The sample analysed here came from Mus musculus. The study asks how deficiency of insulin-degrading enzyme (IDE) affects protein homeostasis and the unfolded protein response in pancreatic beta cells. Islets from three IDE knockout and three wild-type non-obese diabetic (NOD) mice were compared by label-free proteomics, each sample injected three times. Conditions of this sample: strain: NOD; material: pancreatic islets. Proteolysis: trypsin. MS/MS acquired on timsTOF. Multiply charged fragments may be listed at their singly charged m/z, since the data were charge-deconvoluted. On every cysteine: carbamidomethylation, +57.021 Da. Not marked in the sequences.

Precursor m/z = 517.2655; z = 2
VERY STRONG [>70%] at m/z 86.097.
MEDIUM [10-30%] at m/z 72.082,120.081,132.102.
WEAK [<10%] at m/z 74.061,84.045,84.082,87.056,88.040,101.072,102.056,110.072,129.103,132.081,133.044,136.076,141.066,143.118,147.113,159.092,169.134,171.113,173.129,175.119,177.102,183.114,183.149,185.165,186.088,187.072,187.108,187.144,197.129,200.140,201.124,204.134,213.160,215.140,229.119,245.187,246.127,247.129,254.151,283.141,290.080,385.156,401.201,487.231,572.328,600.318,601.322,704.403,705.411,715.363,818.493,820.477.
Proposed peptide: VTEAVECLL (95%)
Monoisotopic mass: 1032.5161 Da; Explained intensity: 60%; Bond coverage: 4 of 8; Protein: Bifunctional glutamate/proline--tRNA ligase (Eprs1, Q8CGC7); Organism: Mus musculus; Precursor neutral mass: 1032.516 Da; Order taken from the database: V1-T2, E3-A4, V5-C7
Ions assigned:
* 72.08 = V immonium
* 74.06 = T immonium
* 84.05 = E-H2O immonium
* 86.10 = L/I immonium
* 102.06 = E immonium
* 132.10 = y1
* 133.04 = C(cam) immonium
* 143.12 = internal-AV-CO
* 171.11 = internal-AV
* 173.13 = a2
* 183.11 = b2-H2O
* 201.12 = b2
* 229.12 = internal-VE
* 245.19 = y2
* 290.08 = internal-EC
* 401.20 = b4